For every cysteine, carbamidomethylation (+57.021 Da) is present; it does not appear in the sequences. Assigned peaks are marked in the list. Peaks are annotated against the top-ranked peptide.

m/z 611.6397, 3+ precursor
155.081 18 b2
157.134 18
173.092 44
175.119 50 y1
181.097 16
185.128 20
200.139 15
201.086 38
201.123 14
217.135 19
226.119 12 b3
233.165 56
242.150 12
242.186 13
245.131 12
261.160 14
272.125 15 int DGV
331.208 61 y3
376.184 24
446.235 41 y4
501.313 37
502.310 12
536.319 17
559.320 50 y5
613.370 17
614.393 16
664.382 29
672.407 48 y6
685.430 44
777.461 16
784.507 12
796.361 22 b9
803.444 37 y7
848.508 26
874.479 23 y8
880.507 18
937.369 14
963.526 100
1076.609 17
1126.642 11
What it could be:
  GPADMVGPAYAMLLDGVR - almost certain, 99%
Chemical formula: C80H129N21O24S2 | Matched intensity: 35% | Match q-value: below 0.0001 | From protein: Competence-damage protein (Rmet_2064, Q1LLN3) | Location: 240-257 | Protein's organism: Cupriavidus metallidurans | Order not shown by the fragments: G1-P2, D4-A9, G16-V17
Likely interfering peptide: FLDALQLFTR (2+), giving b2 261.160, b3 376.184, y4 536.319, y5 664.382, y6 777.461, y8 963.526, y9 1076.609

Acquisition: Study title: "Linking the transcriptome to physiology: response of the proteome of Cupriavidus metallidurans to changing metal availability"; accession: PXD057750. Derived from Cupriavidus metallidurans CH34. Conditions of this sample: medium: Tris-buffered mineral salt medium with sodium gluconate. enzyme=trypsin. Fragmentation was carried out by HCD, with Orbitrap Exploris 480 as the instrument.